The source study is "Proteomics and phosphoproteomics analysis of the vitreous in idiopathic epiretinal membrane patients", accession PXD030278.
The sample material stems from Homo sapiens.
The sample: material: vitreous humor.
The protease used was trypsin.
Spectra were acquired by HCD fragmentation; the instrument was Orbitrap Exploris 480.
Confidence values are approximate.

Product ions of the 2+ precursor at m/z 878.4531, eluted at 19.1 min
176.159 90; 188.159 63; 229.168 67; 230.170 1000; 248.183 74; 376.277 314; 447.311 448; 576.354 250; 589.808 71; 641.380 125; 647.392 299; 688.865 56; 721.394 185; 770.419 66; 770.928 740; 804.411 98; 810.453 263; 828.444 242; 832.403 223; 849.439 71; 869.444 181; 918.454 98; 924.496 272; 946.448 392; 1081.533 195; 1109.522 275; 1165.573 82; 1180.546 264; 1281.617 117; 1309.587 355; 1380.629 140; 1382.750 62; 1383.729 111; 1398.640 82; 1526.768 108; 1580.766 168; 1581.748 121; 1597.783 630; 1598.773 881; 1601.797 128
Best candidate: [TMT6plex]-DVC[Carbamidomethyl]K[Succinyl]NYAEAK[TMT6plex]
Confidence in the match: 0.90
Mods: a TMT 6/10/11-plex tag on the N-terminus, carbamidomethylation on C3, succinylation on K4 and a TMT 6/10/11-plex tag on K10; Chemical formula: C70[13C]8H124N16[15N]2O25S; Monoisotopic mass: 1754.8915 Da; Mass error: +0.1 ppm; Matched intensity: 52%; Source protein: Albumin (ALB, P02768); Protein's organism: Homo sapiens; Measured neutral mass: 1754.892 Da; Order not fixed by the main ion series: D1-K4
Annotated peaks:
176.159 90 none; 188.159 63 none; 229.168 67 none; 230.170 1000 cleaved tag; 248.183 74 none; 376.277 314 y1; 447.311 448 y2; 576.354 250 y3; 589.808 71 none; 641.380 125 none; 647.392 299 y4; 688.865 56 none; 721.394 185 none; 770.419 66 none; 770.928 740 none; 804.411 98 a4; 810.453 263 y5; 828.444 242 none; 832.403 223 b4; 849.439 71 none; 869.444 181 precursor-H2O++; 918.454 98 a5; 924.496 272 y6; 946.448 392 b5; 1081.533 195 none; 1109.522 275 b6; 1165.573 82 none; 1180.546 264 b7; 1281.617 117 none; 1309.587 355 b8; 1380.629 140 b9; 1382.750 62 none; 1383.729 111 none; 1398.640 82 none; 1526.768 108 none; 1580.766 168 none; 1581.748 121 none; 1597.783 630 none; 1598.773 881 none; 1601.797 128 none